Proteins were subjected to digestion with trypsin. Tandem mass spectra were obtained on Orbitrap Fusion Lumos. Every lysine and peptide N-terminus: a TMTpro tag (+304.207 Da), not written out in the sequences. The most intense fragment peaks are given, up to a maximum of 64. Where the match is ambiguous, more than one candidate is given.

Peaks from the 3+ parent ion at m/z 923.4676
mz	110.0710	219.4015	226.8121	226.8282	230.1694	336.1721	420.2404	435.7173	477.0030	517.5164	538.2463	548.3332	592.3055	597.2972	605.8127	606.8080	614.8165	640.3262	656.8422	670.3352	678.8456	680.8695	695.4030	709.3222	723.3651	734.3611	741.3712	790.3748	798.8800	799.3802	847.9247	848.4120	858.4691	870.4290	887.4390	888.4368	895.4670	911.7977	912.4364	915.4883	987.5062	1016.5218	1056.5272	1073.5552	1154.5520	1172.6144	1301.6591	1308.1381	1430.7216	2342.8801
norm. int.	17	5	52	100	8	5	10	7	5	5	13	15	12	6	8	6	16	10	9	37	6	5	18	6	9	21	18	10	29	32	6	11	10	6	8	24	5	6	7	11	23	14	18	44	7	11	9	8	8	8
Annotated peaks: 1073.56 (y7), 670.34 (b9++), 799.38 (b11++ 13C), 798.88 (b11++), 888.44 (b5), 987.51 (b6), 734.36 (b10++), 741.37 (b4), 695.40 (y3), 1056.53 (b7-H2O), 110.07 (imm H), 548.33 (y2), 1016.52 (y6), 915.49 (y5), 848.41 (b12++), 1172.61 (y8), 858.47 (y4), 640.33 (b3), 420.24 (b1), 790.37 (b11-NH3++), 723.37 (b4-H2O), 1301.66 (y9), 847.92 (y12++), 597.30 (b8-H2O++), 870.43 (b5-H2O)
Top hit: DGYTFVSHQQEVGTGYFD[Dehydrated]K, probability 90%
PTMs: dehydration on D18 | Elemental formula: C114[13C]14H184N26[15N]4O38 | Calculated monoisotopic mass: 2767.3739 Da | Matched intensity: 56% | Cleavages seen: 15 of 18 | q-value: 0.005 | Order not shown by the fragments: G2-Y3, H8-Q9, D18-K19